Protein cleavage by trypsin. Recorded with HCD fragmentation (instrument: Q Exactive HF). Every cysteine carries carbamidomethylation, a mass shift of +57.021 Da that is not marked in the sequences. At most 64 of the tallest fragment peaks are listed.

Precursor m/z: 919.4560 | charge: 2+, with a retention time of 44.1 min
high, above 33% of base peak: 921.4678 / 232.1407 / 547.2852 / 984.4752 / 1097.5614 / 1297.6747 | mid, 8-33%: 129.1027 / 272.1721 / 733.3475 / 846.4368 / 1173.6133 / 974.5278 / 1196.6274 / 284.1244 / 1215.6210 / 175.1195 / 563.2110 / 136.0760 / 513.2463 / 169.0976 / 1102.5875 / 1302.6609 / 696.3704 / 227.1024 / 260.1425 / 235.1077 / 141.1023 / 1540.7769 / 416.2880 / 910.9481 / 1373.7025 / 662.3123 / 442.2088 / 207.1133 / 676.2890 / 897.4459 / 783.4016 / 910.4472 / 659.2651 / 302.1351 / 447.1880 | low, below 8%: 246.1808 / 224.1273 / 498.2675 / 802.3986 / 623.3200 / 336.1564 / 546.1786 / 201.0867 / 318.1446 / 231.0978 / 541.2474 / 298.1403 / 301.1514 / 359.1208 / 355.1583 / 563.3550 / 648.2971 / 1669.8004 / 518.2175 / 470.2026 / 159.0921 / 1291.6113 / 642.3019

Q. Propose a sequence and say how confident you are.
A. YATEAEAQKIADSLDGR
Conf.: 99%
Not ruled out: none found

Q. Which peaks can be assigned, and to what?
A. 175.1195 = y1 | 232.1407 = y2 | 547.2852 = y5 | 662.3123 = y6 | 733.3475 = y7 | 846.4368 = y8 | 974.5278 = y9 | 1102.5875 = y10 | 1173.6133 = y11 | 1302.6609 = y12 | 1373.7025 = y13 | 802.3986 = y15²⁺ | 235.1077 = b2 | 336.1564 = b3 | 1291.6113 = b12 | 318.1446 = b3-H2O | 447.1880 = b4-H2O | 207.1133 = a2 | 910.4472 = p-H2O²⁺ | 910.9481 = p-NH3²⁺ | 284.1244 = internal ATE-H2O | 302.1351 = internal ATE | 136.0760 = Y immonium

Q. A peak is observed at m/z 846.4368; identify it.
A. The peak at m/z 846.4368 is assigned to y8, which represents the last 8 residues (IADSLDGR), charge 1+.